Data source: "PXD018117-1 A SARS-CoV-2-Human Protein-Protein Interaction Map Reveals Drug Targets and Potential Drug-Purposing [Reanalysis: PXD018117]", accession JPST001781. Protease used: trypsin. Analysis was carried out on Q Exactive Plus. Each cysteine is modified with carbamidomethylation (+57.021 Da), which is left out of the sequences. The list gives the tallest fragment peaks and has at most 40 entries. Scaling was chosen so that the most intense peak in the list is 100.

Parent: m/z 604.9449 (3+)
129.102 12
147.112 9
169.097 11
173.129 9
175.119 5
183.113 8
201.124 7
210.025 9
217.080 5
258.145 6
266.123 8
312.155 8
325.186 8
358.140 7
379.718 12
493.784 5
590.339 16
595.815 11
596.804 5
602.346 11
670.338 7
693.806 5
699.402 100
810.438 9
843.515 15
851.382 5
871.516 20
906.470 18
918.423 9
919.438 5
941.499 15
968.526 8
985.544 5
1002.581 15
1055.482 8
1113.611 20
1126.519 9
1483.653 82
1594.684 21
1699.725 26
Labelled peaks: 175.12: y(1) +R, 918.42: y(8), 1055.48: y(9) +H, 1126.52: y(10) +A, 693.81: y(12) 2+ +ME, 1483.65: y(13) +P, 1699.73: y(15) +SE, 201.12: b(2) +IS, 1594.68: y(14)-H2O, 183.11: b(2)-H2O, 312.16: b(3)-H2O, 173.13: a(2), 358.14: internal EPM
Interpretation: ISEPMEAHNEGSNLER
Confidence: 99%
Competing matches: -
PTMs: none
Calculated monoisotopic mass: 1811.8108 Da
Precursor mass error: +1.1 ppm
Explained intensity: 36%
Bond coverage: 8 of 15
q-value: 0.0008
Residues the ladder does not order: M5-E6, N9-E15